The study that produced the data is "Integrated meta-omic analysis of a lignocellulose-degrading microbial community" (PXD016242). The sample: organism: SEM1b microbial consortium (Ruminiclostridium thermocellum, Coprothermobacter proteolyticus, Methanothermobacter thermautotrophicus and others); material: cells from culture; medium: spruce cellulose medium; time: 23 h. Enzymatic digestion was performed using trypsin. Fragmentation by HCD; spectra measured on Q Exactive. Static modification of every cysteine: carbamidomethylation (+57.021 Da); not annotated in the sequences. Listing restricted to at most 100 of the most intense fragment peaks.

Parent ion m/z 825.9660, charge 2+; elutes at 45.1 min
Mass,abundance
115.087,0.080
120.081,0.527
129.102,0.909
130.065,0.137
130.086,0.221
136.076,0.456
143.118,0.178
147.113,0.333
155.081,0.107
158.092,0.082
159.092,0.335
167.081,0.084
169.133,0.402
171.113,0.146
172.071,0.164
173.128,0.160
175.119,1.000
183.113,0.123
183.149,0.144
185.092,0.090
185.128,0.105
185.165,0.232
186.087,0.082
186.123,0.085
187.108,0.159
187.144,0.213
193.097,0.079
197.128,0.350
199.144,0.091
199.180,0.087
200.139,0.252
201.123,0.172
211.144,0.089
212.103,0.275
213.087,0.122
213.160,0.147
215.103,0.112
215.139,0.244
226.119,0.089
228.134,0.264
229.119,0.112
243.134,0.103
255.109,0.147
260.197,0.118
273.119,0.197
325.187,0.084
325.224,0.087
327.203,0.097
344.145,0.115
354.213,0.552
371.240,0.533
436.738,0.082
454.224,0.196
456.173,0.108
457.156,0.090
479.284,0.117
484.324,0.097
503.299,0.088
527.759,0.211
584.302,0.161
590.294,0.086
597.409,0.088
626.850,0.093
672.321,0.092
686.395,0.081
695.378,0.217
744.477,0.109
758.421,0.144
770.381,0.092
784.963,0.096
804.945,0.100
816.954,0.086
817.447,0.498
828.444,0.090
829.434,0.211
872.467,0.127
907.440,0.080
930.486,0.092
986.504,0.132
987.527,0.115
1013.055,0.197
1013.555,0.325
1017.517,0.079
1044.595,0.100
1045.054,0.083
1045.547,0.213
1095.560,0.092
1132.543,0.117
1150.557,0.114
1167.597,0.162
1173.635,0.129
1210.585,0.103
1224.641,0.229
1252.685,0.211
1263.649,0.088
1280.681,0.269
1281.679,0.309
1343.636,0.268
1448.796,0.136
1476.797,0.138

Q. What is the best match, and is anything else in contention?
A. (pyro)-QPLREYHFLIPVR - highly likely, 90%

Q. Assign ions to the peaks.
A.
y1 175.12
y3-NH3 354.21
y3 371.24
imm. F 120.08
parent-NH3^2+ 817.45
imm. Y 136.08
b10 M+1 1281.68
b10 1280.68
b8^2+ 527.76
a10 1252.69
b7^2+ 454.22
b9 1167.60
b9^2+ 584.30
b12 1476.80
a12 1448.80
y9 1173.64
b9-NH3 1150.56
y6 744.48
y8 1044.60
y4 484.32
b6 770.38
y5 597.41
b10-NH3 1263.65
b5-NH3 590.29
parent-H2O^2+ 816.95
y1-NH3 158.09
b7 907.44

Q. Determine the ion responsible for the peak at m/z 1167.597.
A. Identity of m/z 1167.597: b9 - the first 9 residues (QPLREYHFL), charge 1+.

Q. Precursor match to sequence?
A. Compared with the calculated m/z (825.9594), the error amounts to +8.0 ppm.

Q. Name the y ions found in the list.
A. y1, y3, y4, y5, y6, y8 and y9.